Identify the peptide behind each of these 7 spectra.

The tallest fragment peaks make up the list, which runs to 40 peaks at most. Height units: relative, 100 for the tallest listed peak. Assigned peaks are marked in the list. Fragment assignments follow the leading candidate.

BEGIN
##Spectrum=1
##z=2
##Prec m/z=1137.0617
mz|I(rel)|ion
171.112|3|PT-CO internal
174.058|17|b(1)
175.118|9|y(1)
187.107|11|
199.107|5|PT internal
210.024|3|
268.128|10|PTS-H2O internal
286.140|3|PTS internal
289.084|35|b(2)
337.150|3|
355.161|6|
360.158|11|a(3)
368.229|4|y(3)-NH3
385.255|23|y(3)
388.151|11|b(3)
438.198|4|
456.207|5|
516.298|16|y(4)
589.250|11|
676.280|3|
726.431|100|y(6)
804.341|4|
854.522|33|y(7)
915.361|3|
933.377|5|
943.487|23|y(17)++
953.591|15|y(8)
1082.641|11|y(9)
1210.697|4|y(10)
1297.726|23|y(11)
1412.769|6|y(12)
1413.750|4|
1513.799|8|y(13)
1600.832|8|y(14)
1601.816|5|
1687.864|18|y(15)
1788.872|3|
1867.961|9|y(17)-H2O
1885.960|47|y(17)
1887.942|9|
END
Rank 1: [Acetyl]-MDVPTSSTDSQEVKPIMPIR
How sure: almost certain

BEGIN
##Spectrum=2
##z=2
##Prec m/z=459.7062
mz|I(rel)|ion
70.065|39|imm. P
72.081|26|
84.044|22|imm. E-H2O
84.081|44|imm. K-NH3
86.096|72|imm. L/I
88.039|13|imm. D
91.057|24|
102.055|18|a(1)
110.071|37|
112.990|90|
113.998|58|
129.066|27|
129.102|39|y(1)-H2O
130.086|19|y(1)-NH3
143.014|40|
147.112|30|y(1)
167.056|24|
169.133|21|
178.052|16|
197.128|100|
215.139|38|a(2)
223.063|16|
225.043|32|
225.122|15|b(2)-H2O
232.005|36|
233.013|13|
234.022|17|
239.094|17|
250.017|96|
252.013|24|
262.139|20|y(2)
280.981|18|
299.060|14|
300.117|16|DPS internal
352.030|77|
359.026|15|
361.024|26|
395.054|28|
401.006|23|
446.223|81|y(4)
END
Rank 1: EIDDPSDK
How sure: highly likely

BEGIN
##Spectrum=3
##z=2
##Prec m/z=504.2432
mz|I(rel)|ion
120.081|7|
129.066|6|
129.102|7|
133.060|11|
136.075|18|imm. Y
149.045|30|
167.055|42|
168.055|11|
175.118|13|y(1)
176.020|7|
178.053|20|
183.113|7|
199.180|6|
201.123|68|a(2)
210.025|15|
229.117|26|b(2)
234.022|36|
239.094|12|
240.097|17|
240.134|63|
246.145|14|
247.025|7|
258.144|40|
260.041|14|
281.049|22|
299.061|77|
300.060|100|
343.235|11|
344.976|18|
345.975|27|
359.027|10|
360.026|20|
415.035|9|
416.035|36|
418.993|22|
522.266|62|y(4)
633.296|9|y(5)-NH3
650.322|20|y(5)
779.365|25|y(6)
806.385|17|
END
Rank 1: DLEQPSYR
How sure: almost certain

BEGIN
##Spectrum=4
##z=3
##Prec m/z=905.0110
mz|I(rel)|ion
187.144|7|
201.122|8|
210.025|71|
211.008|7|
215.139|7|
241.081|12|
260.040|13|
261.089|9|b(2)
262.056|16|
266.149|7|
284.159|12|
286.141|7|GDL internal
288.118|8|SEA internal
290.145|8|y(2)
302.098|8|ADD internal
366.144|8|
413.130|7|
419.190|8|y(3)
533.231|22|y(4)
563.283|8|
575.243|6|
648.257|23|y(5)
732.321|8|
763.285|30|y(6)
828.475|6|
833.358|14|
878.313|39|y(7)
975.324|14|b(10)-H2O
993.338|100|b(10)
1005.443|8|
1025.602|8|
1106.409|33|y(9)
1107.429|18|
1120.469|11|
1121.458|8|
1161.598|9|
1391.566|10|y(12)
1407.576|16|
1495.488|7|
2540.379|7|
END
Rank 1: MESEAGADDSAEEGDLLDDDDNEDR
How sure: highly likely

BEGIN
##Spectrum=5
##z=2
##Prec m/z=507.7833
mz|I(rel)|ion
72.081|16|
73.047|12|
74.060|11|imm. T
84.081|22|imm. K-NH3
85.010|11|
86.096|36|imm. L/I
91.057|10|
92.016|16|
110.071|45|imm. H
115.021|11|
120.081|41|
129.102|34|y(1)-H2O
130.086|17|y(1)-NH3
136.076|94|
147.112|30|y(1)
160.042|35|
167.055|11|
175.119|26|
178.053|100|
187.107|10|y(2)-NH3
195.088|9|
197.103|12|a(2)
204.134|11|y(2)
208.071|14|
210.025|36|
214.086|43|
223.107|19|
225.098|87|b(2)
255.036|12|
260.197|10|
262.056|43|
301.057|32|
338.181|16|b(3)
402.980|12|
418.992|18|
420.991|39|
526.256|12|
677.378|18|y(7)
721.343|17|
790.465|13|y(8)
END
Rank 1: SHLTIASTGK
How sure: highly likely

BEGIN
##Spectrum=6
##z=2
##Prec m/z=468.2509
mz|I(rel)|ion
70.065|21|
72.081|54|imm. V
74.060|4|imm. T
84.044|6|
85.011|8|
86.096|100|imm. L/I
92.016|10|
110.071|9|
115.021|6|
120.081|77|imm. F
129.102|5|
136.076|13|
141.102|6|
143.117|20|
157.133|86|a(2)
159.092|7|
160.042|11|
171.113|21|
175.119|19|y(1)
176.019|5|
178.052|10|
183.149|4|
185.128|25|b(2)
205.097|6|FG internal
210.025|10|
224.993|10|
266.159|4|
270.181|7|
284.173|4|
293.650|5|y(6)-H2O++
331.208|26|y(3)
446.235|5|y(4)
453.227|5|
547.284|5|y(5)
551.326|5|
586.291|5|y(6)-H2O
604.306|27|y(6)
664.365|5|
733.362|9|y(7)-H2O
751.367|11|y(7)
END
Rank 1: ALFGTDGVR
How sure: almost certain

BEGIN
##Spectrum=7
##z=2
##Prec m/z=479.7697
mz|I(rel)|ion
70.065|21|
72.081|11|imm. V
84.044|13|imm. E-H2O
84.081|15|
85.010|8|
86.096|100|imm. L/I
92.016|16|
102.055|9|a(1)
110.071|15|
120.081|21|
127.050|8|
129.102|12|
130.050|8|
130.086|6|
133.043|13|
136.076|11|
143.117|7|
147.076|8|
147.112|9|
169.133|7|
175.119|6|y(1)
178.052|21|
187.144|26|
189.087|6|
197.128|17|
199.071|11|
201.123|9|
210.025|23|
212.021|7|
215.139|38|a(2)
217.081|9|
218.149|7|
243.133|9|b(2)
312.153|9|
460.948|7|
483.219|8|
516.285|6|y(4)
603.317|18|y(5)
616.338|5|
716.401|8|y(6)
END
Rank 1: EILSNVQR
How sure: highly likely

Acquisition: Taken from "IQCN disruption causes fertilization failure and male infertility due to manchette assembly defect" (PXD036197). Species sampled: Mus musculus. The study examines how loss of the IQ-motif protein IQCN causes sperm head defects and fertilization failure. Calmodulin was immunoprecipitated from testes of wild-type and Iqcn knockout mice (two per group) and co-precipitated proteins were quantified label-free by LC-MS to find calmodulin-binding proteins altered by IQCN loss. The digesting enzyme was trypsin. Acquisition instrument: Q Exactive HF. Where isotope peaks gave a fragment's charge, it was converted to its singly charged m/z.